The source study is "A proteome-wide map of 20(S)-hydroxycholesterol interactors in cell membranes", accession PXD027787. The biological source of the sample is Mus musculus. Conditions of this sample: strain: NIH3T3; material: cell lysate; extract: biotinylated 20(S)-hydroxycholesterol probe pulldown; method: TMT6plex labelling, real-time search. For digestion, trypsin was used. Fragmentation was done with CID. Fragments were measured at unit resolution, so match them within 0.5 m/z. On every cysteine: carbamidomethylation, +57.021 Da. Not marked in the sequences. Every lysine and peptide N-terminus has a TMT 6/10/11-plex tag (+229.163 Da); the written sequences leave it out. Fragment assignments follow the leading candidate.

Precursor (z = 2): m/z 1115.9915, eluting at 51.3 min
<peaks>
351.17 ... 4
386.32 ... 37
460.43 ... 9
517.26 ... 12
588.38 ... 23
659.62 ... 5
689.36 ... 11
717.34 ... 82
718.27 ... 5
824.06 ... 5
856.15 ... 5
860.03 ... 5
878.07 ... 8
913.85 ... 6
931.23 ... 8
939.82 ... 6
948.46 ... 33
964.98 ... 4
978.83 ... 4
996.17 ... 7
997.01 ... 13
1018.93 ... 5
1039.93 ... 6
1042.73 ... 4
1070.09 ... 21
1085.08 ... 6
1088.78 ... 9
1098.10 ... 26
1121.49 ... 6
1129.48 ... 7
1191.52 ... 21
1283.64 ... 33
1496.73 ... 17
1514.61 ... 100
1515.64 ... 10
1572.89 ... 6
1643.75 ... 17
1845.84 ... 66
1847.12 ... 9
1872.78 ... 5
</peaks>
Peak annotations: 386.32 -> y4; 460.43 -> b2; 517.26 -> b3; 588.38 -> y6 or b4; 689.36 -> a5; 717.34 -> b5; 718.27 -> b5 M+1; 948.46 -> y9; 1191.52 -> y12; 1283.64 -> b11; 1496.73 -> y15-H2O; 1514.61 -> y15; 1515.64 -> y15 M+1; 1572.89 -> b13; 1643.75 -> y16 or b14; 1845.84 -> b16; 1872.78 -> y19
Putative peptide: ETGAEPPEAGDCEASDGPGR
Assignment confidence: 99%
Alternatives: none
Theoretical neutral mass: 2229.9647 Da; Explained intensity: 73%; Cleavages seen: 8 of 19; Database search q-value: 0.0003; From protein: Family with sequence similarity 8, member A1 (Fam8a1, Q3URQ4); Order taken from the database: A4-E5, P6-E8, A9-D11, C12-E13, A14-D16, G17-R20